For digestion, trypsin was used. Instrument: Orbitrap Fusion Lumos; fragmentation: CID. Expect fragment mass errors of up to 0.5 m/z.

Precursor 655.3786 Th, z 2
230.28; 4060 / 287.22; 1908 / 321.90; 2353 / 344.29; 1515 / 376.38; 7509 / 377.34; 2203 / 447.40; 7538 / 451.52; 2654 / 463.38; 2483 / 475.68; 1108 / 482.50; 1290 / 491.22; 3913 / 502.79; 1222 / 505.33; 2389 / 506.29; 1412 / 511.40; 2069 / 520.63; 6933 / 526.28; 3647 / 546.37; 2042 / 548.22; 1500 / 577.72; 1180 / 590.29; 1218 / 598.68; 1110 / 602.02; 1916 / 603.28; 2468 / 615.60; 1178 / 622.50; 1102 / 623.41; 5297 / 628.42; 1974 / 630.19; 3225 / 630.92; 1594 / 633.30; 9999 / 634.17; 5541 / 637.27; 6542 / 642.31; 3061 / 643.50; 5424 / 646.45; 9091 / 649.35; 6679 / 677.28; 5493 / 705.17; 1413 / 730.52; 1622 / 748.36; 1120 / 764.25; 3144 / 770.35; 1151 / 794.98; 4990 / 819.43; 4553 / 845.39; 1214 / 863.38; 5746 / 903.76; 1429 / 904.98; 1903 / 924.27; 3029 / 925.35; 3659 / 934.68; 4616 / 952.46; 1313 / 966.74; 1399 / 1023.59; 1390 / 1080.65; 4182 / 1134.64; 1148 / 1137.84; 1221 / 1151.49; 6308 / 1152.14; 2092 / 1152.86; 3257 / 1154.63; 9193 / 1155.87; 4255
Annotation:
ion	m/z
y1 +K[TMT6plex]	376.38
y2 +A	447.40
y3 +V	546.37
y4 +S	633.30
y6 +GE	819.43
y8 +GF	1023.59
b1 +[TMT6plex]-G	287.22
b2 +G	344.29
b3 +F	491.22
b4 +G	548.22
b5 +E	677.28
b6 +S	764.25
b7 +V	863.38
b7-H2O	845.39
a3	463.38
prec-H2O(2+)	646.45
y1 iso1	377.34
Peptide matches:
* [TMT6plex]-GGFGESVAK[TMT6plex]	99%
PTMs: a TMT 6/10/11-plex tag on the N-terminus and a TMT 6/10/11-plex tag on K9
Calculated monoisotopic mass: 1308.7443 Da
Explained intensity: 34%
Neutral mass: 1308.743 Da
Order not shown by the fragments: none